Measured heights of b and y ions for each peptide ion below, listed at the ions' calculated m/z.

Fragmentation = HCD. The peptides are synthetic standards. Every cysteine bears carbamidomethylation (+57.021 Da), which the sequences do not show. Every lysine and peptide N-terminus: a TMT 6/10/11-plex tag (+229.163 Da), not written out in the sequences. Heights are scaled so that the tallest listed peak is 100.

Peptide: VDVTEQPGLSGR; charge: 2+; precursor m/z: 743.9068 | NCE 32
175.119   17 "y(1)"
232.140   6 "y(2)"
319.172   8 "y(3)"
329.239   44 "b(1)"
432.257   3 "y(4)"
444.266   100 "b(2)"
489.278   3 "y(5)"
543.334   26 "b(3)"
586.331   46 "y(6)"
644.382   20 "b(4)"
714.389   46 "y(7)"
773.424   52 "b(5)"
843.432   14 "y(8)"
901.483   87 "b(6)"
944.480   33 "y(9)"
1043.548   84 "y(10)"
1055.557   16 "b(8)"
1158.575   70 "y(11)"
1168.641   12 "b(9)"
1255.673   3 "b(10)"
1312.695   10 "b(11)"

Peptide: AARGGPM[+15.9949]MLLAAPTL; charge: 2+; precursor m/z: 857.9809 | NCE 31
132.102   3 "y(1)"
233.150   23 "y(2)"
301.207   3 "b(1)"
330.202   100 "y(3)"
401.239   17 "y(4)"
509.262   7 "b(8)²⁺"
528.346   2 "b(3)"
585.361   1 "y(6)"
622.346   47 "b(10)²⁺"
642.388   3 "b(5)"
657.865   74 "b(11)²⁺"
693.383   69 "b(12)²⁺"
741.910   2 "b(13)²⁺"
1017.517   1 "b(8)"
1130.595   3 "y(11)"
1243.685   4 "b(10)"
1314.722   7 "b(11)"
1385.760   17 "b(12)"

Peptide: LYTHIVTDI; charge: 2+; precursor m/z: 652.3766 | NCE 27
247.129   6 "y(2)"
348.177   9 "y(3)"
372.716   60 "b(4)²⁺"
429.258   89 "b(5)²⁺"
447.245   7 "y(4)"
478.792   81 "b(6)²⁺"
529.316   31 "b(7)²⁺"
560.329   4 "y(5)"
586.829   100 "b(8)²⁺"
607.365   3 "b(3)"
744.424   23 "b(4)"
857.508   21 "b(5)"
956.577   13 "b(6)"

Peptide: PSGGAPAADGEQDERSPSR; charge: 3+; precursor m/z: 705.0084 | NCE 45
175.119   43 "y(1)"
262.151   4 "y(2)"
301.672   15 "y(5)²⁺"
327.223   1 "b(1)"
359.204   27 "y(3)"
366.193   42 "y(6)²⁺"
414.255   8 "b(2)"
423.707   2 "y(7)²⁺"
446.236   33 "y(4)"
471.276   9 "b(3)"
487.736   5 "y(8)²⁺"
528.298   51 "b(4)"
580.768   33 "y(10)²⁺"
599.335   100 "b(5)"
602.337   4 "y(5)"
638.282   2 "y(11)²⁺"
731.379   9 "y(6)"
757.845   7 "y(14)²⁺"
767.425   20 "b(7)"
821.874   1 "y(16)²⁺"
838.462   5 "b(8)"
850.385   2 "y(17)²⁺"
953.489   11 "b(9)"
969.953   2 "b(18)²⁺"
1010.510   3 "b(10)"
1139.553   3 "b(11)"
1160.529   3 "y(10)"
1382.639   3 "b(13)"